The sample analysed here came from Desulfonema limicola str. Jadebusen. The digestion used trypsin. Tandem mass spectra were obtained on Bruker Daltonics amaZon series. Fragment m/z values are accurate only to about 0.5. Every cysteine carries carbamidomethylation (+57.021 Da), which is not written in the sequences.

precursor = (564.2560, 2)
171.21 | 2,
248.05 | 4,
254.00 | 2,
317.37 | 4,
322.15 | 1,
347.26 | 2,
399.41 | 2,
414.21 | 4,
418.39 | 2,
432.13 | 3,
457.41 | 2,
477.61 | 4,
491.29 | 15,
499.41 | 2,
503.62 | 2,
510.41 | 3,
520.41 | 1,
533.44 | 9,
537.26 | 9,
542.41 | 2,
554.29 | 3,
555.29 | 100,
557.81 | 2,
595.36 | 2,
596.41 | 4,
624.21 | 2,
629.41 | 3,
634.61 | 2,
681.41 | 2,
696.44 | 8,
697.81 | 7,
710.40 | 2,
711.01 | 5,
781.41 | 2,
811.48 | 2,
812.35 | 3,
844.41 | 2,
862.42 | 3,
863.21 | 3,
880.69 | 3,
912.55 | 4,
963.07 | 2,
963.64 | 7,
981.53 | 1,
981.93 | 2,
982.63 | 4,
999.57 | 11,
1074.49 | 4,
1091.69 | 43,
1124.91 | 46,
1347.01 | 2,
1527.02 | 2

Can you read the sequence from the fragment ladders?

The precursor has m/z 564.2560 and charge 2+, which gives a neutral mass of 1126.497 Da.

y fragments, read from the C-terminus, starting with one water and one proton (19.018):
y2 248.05: +229.03 = a gap that could be D + N, or K/Q + T
y3 347.26: +99.21 = V
y4 418.39: +71.13 = A
y5 533.44: +115.05 = D
y6 696.44: +163.00 = Y
y7 811.48: +115.04 = D
y8 912.55: +101.07 = T
y9 999.57: +87.02 = S
Gap from the last y ion to MH+: 127.93 = a gap that could be K/Q, or A + G

b series read N-terminus first; origin at a proton (1.007):
b 317.37: +316.36 = a gap that could be C(+57.02) + R
b 432.13: +114.76 = D
b 595.36: +163.23 = Y
b 710.40: +115.04 = D
b 781.41: +71.01 = A
b 880.69: +99.28 = V
Delta mass, final b ion to full peptide (MH+ minus water): 228.80 = a gap that could be D + N, or K/Q + T

These singly charged ions give only part of the sequence: [127.93 Da]STDYDAV[229.03 Da].

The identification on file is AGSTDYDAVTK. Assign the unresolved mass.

AG accounts for the 127.93 gap (calc. 128.059).
TK accounts for the 229.03 gap (calc. 229.143).
The whole peptide comes to 1126.514 Da, against 1126.497 measured.

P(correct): 99%
Peak identities: 248.05 y2, 317.37 b4, 347.26 y3, 414.21 b5-H2O, 418.39 y4, 432.13 b5, 491.29 y9-H2O^2, 533.44 y5, 555.29 p-H2O^2, 595.36 b6, 696.44 y6, 710.40 b7, 781.41 b8, 811.48 y7, 862.42 b9-H2O, 880.69 b9, 912.55 y8, 963.64 b10-H2O, 982.63 y9-NH3, 999.57 y9